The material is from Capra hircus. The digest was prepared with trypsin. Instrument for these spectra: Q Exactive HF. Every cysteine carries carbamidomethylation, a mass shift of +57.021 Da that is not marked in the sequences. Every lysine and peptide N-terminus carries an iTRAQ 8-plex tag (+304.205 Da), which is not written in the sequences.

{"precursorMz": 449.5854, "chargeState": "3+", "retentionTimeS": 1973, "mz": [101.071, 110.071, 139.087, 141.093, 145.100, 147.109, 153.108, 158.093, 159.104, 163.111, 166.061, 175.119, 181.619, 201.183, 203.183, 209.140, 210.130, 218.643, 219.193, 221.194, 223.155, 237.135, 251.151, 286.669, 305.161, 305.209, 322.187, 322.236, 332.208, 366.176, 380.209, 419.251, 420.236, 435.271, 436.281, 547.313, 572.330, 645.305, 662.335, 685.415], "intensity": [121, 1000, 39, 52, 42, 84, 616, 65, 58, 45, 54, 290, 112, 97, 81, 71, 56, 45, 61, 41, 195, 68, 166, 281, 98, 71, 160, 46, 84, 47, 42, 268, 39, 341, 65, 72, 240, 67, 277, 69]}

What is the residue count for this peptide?
Number of residues: 8.

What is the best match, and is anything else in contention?
NQDIHIFR
Reliability: 99%
Close rivals: -

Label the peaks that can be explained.
ion	m/z
immonium H	110.071
y3	435.271
y1	175.119
y4++	286.669
b3	662.335
b1	419.251
y4	572.330
internal IH-CO	223.155
internal IH	251.151
y2	322.187
immonium Q	101.071
y2-NH3	305.161
b2	547.313
y5	685.415
y1-NH3	158.093
internal DIH	366.176

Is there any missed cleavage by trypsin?
Missed cleavages: none.

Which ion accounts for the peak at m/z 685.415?
m/z 685.415 is labelled y5, which refers to the last 5 residues (IHIFR), charge 1+.

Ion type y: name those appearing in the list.
y1, y2, y3, y4 and y5.